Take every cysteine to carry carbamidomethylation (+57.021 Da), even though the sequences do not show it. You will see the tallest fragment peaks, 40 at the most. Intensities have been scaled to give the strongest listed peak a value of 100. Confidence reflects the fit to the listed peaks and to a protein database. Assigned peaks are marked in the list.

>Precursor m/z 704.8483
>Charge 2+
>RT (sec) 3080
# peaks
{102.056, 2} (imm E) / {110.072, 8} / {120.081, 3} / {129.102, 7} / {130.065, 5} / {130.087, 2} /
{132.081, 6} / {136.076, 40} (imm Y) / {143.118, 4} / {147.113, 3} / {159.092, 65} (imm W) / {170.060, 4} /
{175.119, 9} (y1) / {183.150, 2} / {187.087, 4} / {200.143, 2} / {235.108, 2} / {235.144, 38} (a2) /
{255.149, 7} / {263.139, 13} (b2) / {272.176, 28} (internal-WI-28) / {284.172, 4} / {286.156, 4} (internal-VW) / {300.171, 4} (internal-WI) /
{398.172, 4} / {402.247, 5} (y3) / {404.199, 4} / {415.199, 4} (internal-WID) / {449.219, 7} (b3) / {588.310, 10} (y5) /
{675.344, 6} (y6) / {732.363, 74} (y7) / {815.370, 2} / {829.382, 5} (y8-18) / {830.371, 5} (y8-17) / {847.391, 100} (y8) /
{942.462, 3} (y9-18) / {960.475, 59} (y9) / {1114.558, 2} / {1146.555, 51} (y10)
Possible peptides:
- YVWIDGSGENLR	99%
PTMs: none
Precursor mass error: +2.7 ppm
Intensity explained: 88%
Bond coverage: 8 of 11
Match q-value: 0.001
Organism: Schistosoma mansoni
Measured neutral mass: 1407.682 Da
Cleavage: one end was not made by the enzyme

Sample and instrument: The sample under study is from Schistosoma mansoni. Sample conditions: material: esophageal fragment; time: adult, 45 days after mouse infection. The digestion used trypsin.